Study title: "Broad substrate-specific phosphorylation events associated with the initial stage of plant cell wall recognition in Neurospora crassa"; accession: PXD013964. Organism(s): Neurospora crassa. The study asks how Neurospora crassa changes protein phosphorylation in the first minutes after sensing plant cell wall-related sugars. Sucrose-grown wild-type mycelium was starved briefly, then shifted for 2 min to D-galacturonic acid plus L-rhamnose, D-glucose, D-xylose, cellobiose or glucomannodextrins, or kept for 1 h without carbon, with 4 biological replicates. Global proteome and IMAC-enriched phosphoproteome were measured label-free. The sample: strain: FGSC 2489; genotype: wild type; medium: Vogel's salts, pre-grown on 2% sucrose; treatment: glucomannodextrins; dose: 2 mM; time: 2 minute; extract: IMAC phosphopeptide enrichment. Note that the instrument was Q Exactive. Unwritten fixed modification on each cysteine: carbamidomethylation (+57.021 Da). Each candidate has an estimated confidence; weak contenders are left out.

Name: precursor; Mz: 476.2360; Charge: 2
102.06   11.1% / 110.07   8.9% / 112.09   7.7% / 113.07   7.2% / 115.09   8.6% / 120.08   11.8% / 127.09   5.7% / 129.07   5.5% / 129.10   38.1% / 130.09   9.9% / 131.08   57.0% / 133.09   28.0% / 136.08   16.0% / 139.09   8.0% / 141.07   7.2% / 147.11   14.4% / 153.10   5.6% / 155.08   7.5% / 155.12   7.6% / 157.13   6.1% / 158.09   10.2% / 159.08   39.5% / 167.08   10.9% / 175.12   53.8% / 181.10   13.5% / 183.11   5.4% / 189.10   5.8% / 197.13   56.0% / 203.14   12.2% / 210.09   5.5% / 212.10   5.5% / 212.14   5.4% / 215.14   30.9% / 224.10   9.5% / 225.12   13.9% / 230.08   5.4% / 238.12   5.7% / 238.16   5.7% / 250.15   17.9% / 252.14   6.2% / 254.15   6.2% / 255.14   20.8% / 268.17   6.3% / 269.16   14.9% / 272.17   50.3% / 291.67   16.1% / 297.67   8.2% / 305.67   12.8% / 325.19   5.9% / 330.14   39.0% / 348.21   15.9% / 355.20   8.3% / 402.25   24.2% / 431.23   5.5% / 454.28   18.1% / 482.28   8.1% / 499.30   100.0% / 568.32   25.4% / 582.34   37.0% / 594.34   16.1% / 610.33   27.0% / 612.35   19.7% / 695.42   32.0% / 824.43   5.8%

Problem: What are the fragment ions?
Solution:
ion	m/z
y1 +R	175.12
y4 +GGL	402.25
y5 +P	499.30
y5^2	250.15
b2 +SA	159.08
y1-NH3	158.09
y5-NH3	482.28
y6-H3PO4	582.34
y6-H3PO4^2	291.67
y7-H3PO4	695.42
y7-H3PO4^2	348.21
b2-H2O	141.07
b3-H2O	254.15
b4-H3PO4	355.20
a2	131.08
int PGG	212.10
int PGGL	325.19
Imm-R-NH3	112.09

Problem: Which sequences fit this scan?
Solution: SALT[Phospho]PGGLR
Reliability: 99%
Other candidates: -

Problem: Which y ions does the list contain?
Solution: y1, y4 and y5.

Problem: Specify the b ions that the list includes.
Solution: b2.

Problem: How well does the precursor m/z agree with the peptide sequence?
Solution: The m/z should be 476.2366 in theory, so the error is -1.3 ppm.